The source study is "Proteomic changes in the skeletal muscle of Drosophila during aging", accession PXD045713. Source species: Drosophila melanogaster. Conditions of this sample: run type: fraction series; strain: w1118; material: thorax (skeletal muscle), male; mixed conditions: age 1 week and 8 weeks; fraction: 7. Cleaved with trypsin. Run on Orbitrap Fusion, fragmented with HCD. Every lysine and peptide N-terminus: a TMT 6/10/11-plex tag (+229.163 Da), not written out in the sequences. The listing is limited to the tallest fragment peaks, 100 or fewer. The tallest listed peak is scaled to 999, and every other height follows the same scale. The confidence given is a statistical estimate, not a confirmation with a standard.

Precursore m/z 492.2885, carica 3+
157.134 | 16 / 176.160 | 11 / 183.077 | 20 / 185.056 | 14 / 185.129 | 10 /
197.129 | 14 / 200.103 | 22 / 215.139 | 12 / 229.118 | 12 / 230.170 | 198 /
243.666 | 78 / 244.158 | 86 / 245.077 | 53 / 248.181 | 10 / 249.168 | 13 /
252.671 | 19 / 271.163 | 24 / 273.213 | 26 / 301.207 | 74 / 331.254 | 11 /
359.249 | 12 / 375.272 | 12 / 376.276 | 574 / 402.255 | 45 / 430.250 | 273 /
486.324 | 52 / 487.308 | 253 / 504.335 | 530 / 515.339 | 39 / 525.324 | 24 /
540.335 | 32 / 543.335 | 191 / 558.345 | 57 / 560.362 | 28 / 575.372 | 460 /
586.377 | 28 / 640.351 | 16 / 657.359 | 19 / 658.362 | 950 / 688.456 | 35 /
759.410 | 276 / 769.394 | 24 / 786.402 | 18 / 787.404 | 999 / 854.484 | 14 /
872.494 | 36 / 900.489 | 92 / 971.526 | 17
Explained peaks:
* 376.276 = y(1)+
* 504.335 = y(2)+
* 252.671 = y(2)++
* 575.372 = y(3)+
* 688.456 = y(4)+
* 301.207 = b(1)+
* 430.250 = b(2)+
* 543.335 = b(3)+
* 658.362 = b(4)+
* 787.404 = b(5)+
* 900.489 = b(6)+
* 971.526 = b(7)+
* 359.249 = y(1)-NH3+
* 486.324 = y(2)-H2O+
* 487.308 = y(2)-NH3+
* 244.158 = y(2)-NH3++
* 558.345 = y(3)-NH3+
* 525.324 = b(3)-H2O+
* 640.351 = b(4)-H2O+
* 769.394 = b(5)-H2O+
* 273.213 = a(1)+
* 402.255 = a(2)+
* 515.339 = a(3)+
* 759.410 = a(5)+
* 872.494 = a(6)+
* 157.134 = internal LA-CO
* 185.129 = internal LA
* 200.103 = internal AQ
* 229.118 = internal LD
* 245.077 = internal DE
* 230.170 = cleaved tag
Assignment: AELDELAQK
Conf.: 99%
Other candidates: nothing close
Molecular formula: C59[13C]8H113N13[15N]2O21; Explained intensity: 94%; Bond coverage: 8 of 8; Observed mass: 1473.844 Da; Residues whose order the peaks leave open: none